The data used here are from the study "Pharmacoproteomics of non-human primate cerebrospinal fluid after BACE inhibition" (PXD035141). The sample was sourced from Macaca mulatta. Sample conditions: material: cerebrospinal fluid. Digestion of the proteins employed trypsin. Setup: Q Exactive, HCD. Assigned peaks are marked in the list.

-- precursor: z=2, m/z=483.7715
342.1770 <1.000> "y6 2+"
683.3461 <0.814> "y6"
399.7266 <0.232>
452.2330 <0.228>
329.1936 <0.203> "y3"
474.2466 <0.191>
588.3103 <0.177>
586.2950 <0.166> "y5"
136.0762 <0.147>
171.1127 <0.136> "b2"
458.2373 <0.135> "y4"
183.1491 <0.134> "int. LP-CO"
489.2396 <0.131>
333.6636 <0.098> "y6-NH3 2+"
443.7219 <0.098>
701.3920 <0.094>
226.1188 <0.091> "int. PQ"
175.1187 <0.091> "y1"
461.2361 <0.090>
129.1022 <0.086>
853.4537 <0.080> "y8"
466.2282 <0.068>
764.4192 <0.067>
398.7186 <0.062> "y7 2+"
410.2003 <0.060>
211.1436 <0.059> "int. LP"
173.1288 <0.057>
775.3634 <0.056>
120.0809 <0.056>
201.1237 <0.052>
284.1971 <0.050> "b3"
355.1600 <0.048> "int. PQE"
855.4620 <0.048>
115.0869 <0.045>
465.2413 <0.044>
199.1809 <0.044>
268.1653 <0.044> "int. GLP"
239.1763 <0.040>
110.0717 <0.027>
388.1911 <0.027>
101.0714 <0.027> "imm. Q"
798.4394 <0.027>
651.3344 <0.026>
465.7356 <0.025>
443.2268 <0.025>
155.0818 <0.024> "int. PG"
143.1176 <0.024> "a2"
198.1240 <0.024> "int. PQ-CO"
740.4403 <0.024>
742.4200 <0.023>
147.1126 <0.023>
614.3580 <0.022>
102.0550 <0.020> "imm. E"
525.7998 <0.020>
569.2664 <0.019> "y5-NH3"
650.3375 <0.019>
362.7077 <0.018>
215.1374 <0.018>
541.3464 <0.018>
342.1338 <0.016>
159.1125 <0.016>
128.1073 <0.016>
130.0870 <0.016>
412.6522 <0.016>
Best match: LGLPQEPGR - almost certain, 99%
Elemental formula: C42H71N13O13
Share of listed intensity explained: 57%
Neutral mass: 965.528 Da